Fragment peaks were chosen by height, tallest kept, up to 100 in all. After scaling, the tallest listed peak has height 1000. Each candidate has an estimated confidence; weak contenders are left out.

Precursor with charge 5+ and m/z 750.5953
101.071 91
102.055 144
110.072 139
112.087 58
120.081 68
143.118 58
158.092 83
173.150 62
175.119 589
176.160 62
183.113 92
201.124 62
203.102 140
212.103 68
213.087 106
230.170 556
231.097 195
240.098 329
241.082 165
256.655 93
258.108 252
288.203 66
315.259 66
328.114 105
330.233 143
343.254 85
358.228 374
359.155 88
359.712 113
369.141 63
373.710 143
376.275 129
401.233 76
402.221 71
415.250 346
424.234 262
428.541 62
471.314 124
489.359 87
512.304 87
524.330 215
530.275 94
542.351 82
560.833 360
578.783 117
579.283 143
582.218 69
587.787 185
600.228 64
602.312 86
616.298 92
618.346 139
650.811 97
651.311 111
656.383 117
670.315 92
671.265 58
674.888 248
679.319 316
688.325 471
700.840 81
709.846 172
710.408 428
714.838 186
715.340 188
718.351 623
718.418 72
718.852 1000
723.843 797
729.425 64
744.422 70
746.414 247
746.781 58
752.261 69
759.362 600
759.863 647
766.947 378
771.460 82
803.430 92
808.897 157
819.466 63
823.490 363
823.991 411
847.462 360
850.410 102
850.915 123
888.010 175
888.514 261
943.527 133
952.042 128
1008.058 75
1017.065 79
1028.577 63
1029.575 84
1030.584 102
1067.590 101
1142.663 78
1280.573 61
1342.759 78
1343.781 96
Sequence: [TMT6plex]-QGPPHTPDDGSGAAVTEQELLALDTIRPEHVLR [almost certain]
Elemental formula: C159[13C]4H263N46[15N]O54; Mass error: +0.5 ppm; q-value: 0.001; Source protein: Protein unc-119 homolog B (Unc119b, Q8C4B4); Protein positions: 43-75; Protein's organism: Mus musculus
Marked peaks: 175.119 [y1], 288.203 [y2], 524.330 [y4], 560.833 [y9++], 618.346 [y10++], 674.888 [y11++], 710.408 [y12++], 766.947 [y13++], 823.490 [y14++], 888.010 [y15++], 952.042 [y16++], 358.228 [b1], 415.250 [b2], 512.304 [b3], 746.414 [b5], 373.710 [b5++], 847.462 [b6], 424.234 [b6++], 530.275 [b8++], 587.787 [b9++], 616.298 [b10++], 688.325 [b12++], 723.843 [b13++], 759.362 [b14++], 808.897 [b15++], 158.092 [y1-NH3], 888.514 [y7-H2O], 943.527 [y16-NH3++], 1008.058 [y17-NH3++], 578.783 [b9-H2O++], 650.811 [b11-H2O++], 679.319 [b12-H2O++], 714.838 [b13-H2O++], 850.410 [b16-H2O++], 850.915 [b16-NH3++], 330.233 [a1], 718.418 [a5], 819.466 [a6], 183.113 [int. VT-H2O], 201.124 [int. VT], 203.102 [int. TE-CO], 213.087 [int. PD], 231.097 [int. TE], 240.098 [int. EQ-H2O], 258.108 [int. EQ], 328.114 [int. PDD], 359.155 [int. TEQ], 101.071 [immonium Q], 102.055 [immonium E], 110.072 [immonium H], 112.087 [immonium R-NH3], 230.170 [whole tag], 579.283 [b9-H2O++ 13C], 651.311 [b11-H2O++ 13C], 715.340 [b13-H2O++ 13C], 759.863 [b14++ 13C], 823.991 [y14++ 13C]

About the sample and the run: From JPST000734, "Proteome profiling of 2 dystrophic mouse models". The material is from Mus musculus. Experimental condition: strain: C57BL/6 background; material: tibialis anterior muscle; health: mixed: healthy and Duchenne muscular dystrophy models; multiplexed genotypes: wild type, mdx, mdx52 (3 mice each); fraction: IEF fraction 50. Cleavage enzyme: trypsin. Tandem mass spectra were obtained on Q Exactive by means of HCD fragmentation.